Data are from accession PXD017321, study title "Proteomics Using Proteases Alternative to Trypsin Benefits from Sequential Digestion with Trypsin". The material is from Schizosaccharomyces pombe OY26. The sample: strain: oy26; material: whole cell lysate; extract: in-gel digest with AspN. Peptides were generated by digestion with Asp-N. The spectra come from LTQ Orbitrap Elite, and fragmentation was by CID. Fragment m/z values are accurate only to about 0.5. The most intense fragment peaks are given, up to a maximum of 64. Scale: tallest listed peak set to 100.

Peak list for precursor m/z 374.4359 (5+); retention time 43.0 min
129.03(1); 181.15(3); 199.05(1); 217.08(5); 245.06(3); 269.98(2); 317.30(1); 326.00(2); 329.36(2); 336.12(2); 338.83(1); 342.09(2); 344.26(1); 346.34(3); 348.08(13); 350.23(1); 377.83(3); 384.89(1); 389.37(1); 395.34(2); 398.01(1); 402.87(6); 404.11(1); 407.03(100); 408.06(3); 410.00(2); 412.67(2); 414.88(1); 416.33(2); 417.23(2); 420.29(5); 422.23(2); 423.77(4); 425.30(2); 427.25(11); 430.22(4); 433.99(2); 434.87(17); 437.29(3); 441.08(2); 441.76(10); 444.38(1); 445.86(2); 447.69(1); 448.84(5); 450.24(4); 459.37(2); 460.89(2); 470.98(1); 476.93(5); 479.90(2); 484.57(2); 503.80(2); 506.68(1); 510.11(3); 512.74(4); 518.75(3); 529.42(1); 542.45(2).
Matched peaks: [(217.08, "a2"), (245.06, "b2"), (342.09, "b3"), (416.33, "y4")]
Putative peptide: DEPVKMRKVKKLVKVA
Reliability: good
Alternatives: none
Elemental formula: C84H154N24O21S
Precursor error: -0.5 ppm
Protein's organism: Schizosaccharomyces pombe